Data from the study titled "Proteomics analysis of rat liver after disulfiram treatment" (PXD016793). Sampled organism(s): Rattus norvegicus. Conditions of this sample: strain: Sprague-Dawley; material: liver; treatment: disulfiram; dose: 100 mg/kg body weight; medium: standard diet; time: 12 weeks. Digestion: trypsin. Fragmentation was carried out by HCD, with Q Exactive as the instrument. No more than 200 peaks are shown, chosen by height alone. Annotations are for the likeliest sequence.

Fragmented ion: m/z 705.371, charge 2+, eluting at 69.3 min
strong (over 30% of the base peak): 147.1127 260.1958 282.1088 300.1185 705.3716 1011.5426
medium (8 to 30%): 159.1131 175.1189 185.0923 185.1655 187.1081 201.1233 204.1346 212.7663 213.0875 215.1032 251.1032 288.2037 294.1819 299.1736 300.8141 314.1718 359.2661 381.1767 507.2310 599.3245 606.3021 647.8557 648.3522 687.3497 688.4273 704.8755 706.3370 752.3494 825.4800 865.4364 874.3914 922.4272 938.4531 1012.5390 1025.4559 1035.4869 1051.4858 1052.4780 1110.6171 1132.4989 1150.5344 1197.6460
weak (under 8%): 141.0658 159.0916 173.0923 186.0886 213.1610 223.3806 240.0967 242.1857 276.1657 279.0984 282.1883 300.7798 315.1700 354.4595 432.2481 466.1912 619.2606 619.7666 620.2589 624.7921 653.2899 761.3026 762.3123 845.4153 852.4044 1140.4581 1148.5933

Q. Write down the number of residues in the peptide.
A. It contains 13 residues.

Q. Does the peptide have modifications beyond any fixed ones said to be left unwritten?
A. Modifications to report: none.

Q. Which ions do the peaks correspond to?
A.
m/z 147.1127: y1 +K
m/z 260.1958: y2 +L
m/z 359.2661: y3 +V
m/z 688.4273: y6 +TVE
m/z 825.4800: y7 +H
m/z 1011.5426: y9 +GE
m/z 1110.6171: y10 +V
m/z 1197.6460: y11 +S
m/z 599.3245: y11^2
m/z 647.8557: y12^2 +P
m/z 213.0875: b2 +DP
m/z 300.1185: b3 +S
m/z 922.4272: b9
m/z 1051.4858: b10 +E
m/z 1150.5344: b11 +V
m/z 242.1857: y2-H2O
m/z 282.1088: b3-H2O
m/z 381.1767: b4-H2O
m/z 185.0923: a2
m/z 705.3716: parent^2
m/z 159.1131: int SV-CO
m/z 185.1655: int VL-CO
m/z 187.1081: int SV
m/z 201.1233: int TV
m/z 213.1610: int VL
m/z 1012.5390: y9 iso1

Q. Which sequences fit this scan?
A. DPSVGEHTVEVLK [highly likely, 90%]

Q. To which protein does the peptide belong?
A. Alpha-methylacyl-CoA racemase (Amacr, P70473), residues 343 to 355.

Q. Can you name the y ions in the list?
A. y1, y2, y3, y6, y7, y9, y10, y11 and y12.

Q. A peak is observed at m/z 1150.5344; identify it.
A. m/z 1150.5344 is due to b11, that is, the first 11 residues (DPSVGEHTVEV), charge 1+.

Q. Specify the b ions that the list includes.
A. b2, b3, b9, b10 and b11.